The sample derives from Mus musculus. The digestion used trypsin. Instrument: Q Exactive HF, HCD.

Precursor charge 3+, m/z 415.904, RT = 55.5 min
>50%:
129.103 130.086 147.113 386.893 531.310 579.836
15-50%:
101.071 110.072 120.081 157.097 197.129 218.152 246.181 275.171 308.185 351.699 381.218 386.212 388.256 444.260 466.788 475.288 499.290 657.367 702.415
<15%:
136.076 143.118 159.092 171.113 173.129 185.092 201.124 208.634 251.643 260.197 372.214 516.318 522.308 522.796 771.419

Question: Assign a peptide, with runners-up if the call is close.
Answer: SPERFLQLGAK, 0.99

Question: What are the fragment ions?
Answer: 101.071 [Imm-Q], 120.081 [Imm-F], 129.103 [y1-H2O+], 130.086 [y1-NH3+], 143.118 [int(LG-CO)], 147.113 [y1+], 157.097 [a2+], 171.113 [int(LG)], 185.092 [b2+], 201.124 [y2-NH3+], 218.152 [y2+], 275.171 [y3+], 386.893 [y10+++], 388.256 [y4+], 466.788 [y8++], 499.290 [y5-NH3+], 516.318 [y5+], 522.308 [y9-H2O++], 522.796 [y9-NH3++], 531.310 [y9++], 579.836 [y10++], 771.419 [int(PERFLQ)]
Further peaks fit a co-eluting peptide: SRSIVGGLLQSK (3+), giving 444.260 [b4+], 475.288 [y4+], 657.367 [b7+], 702.415 [y7+]